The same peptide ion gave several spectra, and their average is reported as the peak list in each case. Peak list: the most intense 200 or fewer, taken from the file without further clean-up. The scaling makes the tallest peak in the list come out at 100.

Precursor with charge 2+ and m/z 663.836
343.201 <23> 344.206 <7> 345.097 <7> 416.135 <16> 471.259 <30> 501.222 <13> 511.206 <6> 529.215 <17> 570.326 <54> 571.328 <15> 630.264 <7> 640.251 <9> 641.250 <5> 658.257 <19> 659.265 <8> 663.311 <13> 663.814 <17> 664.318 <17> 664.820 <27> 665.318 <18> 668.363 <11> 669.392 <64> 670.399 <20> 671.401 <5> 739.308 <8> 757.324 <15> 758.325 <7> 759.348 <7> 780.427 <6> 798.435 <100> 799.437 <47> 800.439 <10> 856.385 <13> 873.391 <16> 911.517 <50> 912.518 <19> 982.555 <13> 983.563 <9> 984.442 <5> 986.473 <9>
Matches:
- GDGDALEVVQPAR | very high
Mods: none
Formula: C55H91N17O21
Backbone bonds with an ion: 7 of 12
Peak assignments:
343.201,y3
344.206,y3 isotope
345.097,b4
416.135,b5
471.259,y4
501.222,a6
511.206,b6-H2O
529.215,b6
570.326,y5
571.328,y5 isotope
630.264,a7
640.251,b7-H2O
641.250,b7-H2O isotope
658.257,b7
659.265,b7 isotope
669.392,y6
670.399,y6 isotope
671.401,y6 2nd isotope
739.308,b8-H2O
757.324,b8
758.325,b8 isotope
780.427,y7-H2O
798.435,y7
799.437,y7 isotope
800.439,y7 2nd isotope
856.385,b9
911.517,y8
912.518,y8 isotope
982.555,y9
983.563,y9 isotope
984.442,b10

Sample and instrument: Sample species: Zea mays. Dissociation method: CID.